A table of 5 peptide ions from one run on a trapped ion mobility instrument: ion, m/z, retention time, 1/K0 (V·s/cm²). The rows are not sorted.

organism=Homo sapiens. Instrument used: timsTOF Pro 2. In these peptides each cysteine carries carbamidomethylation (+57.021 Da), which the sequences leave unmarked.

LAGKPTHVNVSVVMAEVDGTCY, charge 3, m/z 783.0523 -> 1/K0 1.076, RT 35.2 min
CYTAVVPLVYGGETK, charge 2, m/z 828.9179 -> 1/K0 1.179, RT 32.2 min
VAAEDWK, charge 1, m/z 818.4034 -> 1/K0 1.184, RT 13.7 min
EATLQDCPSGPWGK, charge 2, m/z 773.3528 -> 1/K0 1.117, RT 23.2 min
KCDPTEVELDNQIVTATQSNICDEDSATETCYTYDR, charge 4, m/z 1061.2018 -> 1/K0 1.089, RT 33.7 min